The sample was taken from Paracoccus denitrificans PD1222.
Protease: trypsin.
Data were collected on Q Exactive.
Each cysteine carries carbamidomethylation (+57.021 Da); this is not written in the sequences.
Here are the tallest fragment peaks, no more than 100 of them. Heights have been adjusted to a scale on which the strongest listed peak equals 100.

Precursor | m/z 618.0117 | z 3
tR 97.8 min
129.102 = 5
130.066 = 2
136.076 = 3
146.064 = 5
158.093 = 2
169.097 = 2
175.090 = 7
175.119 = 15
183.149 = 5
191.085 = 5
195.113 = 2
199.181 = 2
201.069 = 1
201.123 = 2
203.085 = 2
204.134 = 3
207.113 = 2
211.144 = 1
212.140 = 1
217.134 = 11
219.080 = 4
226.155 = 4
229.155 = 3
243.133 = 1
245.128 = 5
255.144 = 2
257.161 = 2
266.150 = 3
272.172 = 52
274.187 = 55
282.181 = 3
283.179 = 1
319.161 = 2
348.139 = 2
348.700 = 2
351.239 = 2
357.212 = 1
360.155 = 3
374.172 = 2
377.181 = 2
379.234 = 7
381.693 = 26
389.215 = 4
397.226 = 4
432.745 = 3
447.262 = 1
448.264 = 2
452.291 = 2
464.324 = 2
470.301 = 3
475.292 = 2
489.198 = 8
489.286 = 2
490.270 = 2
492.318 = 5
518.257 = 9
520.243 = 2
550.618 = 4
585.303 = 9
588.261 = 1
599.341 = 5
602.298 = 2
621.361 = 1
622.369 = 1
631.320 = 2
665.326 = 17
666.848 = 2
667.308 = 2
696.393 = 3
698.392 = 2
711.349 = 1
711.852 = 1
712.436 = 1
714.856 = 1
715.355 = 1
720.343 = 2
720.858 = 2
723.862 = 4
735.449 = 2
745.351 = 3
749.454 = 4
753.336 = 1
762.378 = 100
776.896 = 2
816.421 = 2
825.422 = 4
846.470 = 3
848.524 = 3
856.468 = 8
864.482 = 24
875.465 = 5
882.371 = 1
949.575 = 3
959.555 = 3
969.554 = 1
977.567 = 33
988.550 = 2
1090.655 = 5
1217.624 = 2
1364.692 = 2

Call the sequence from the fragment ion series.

At charge 3+, a precursor m/z of 618.0117 gives a neutral mass of 1851.013 Da.

From the C-terminus, the y series, with water plus one proton (19.018) as its origin:
y1 175.119: +156.101 = R
y2 274.187: +99.068 = V
y3 389.215: +115.028 = D
y4 518.257: +129.042 = E
y5 665.326: +147.069 = F
y6 762.378: +97.052 = P
y7 875.465: +113.087 = L/I
y8 988.550: +113.085 = L/I
Subtract the last y ion from the whole peptide (MH+): 863.47 = an open gap

b series | from N-terminus | start H+ (1.007):
b 357.212: +356.205 = an open gap
b 470.301: +113.089 = L/I
b 599.341: +129.040 = E
b 696.393: +97.052 = P
b 864.482: +168.089 = a gap that fits A + P (order open)
b 977.567: +113.085 = L/I
b 1090.655: +113.088 = L/I

Result: <356.205>LEP<168.089>LLPFEDVR, incomplete where a mass is shown. Each L may be isoleucine.

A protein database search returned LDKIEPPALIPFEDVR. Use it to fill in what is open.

356.205 = LDK (calculated 356.206)
168.089 = PA (calculated 168.090)
Peptide mass: 1851.014 Da (calculated).

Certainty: near certain, 99%
Fragment matches:
175.119 y1
274.187 y2
389.215 y3
195.113 y3++
518.257 y4
665.326 y5
762.378 y6
381.693 y6++
875.465 y7
988.550 y8
357.212 b3
470.301 b4
599.341 b5
696.393 b6
348.700 b6++
397.226 b7++
864.482 b8
432.745 b8++
977.567 b9
489.286 b9++
1090.655 b10
158.093 y1-NH3
257.161 y2-NH3
745.351 y6-NH3
452.291 b4-H2O
846.470 b8-H2O
959.555 b9-H2O
201.123 a2
949.575 a9
169.097 int(PA)
183.149 int(IP-CO)
211.144 int(IP)
217.134 int(PF-CO)
243.133 int(IE)
245.128 int(PF)
266.150 int(PPA)
282.181 int(PAL)
374.172 int(PFE)
379.234 int(PPAL)
489.198 int(PFED)
492.318 int(PPALI)